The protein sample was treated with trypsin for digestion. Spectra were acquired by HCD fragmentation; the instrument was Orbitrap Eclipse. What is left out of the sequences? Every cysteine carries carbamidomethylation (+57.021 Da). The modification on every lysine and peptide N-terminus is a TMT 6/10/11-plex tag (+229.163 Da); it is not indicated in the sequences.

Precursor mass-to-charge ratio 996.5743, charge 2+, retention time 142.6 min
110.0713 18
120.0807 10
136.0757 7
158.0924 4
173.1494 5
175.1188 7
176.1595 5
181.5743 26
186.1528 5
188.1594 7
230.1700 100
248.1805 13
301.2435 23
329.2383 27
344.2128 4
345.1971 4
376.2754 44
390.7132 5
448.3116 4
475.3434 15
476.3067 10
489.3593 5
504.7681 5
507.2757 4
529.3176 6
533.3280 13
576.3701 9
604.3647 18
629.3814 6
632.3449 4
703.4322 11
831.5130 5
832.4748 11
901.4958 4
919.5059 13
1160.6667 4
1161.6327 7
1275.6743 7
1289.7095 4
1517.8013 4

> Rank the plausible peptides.
VFGAVESLENLEVK
Confidence: very high

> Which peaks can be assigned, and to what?
376.2754 = y1, 475.3434 = y2, 831.5130 = y5, 1160.6667 = y8, 1289.7095 = y9, 329.2383 = b1, 476.3067 = b2, 533.3280 = b3, 604.3647 = b4, 703.4322 = b5, 832.4748 = b6, 919.5059 = b7, 1161.6327 = b9, 1275.6743 = b10, 1517.8013 = b12, 901.4958 = b7-H2O, 301.2435 = a1, 448.3116 = a2, 576.3701 = a4, 120.0807 = Imm-F, 230.1700 = intact tag

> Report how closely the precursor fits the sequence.
Referenced to the computed m/z of 996.5745, the error is -0.2 ppm.